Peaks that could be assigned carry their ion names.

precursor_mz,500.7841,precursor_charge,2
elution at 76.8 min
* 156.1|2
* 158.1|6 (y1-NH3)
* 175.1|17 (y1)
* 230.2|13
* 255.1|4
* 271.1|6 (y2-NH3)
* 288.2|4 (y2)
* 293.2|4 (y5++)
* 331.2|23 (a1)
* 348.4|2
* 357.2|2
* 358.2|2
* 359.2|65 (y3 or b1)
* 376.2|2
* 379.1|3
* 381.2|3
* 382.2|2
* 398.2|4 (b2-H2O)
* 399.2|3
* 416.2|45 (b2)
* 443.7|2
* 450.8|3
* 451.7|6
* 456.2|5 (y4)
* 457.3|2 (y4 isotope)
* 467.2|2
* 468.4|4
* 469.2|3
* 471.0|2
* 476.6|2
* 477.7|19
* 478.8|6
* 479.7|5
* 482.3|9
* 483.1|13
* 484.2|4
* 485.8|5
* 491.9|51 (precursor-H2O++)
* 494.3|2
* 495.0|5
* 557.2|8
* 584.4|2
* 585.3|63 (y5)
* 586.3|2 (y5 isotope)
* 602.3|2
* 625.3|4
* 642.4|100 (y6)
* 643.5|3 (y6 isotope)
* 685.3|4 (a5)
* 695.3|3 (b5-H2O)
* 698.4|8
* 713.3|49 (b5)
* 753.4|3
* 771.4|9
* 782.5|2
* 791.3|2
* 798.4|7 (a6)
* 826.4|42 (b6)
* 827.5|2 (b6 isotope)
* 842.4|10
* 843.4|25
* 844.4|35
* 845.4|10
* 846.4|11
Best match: [TMT6plex]-EGEPALR (confidence 0.98)
Modified residues: a TMT 6/10/11-plex tag on the N-terminus | Elemental formula: C40[13C]4H74N11[15N]O14 | Theoretical neutral mass: 999.5552 Da | Bonds covered: 5 of 6 | Protein match: RCG57453, isoform CRA_c (rCG_57453, A6JI62) | Protein positions: 26-32 | Organism: Rattus norvegicus | Order taken from the database: P4-A5

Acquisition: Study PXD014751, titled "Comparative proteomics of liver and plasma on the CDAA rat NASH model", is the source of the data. Material from Rattus norvegicus was analysed. The sample: strain: Han Wistar (RjHan:WI); time: 12 weeks on diet; diet: CDAA and CSAA animals mixed in one TMT plex. Proteins were cut into peptides with trypsin. Note that the data were acquired on Orbitrap Fusion Lumos with CID fragmentation. The fragment scans are low resolution (about ±0.5 m/z).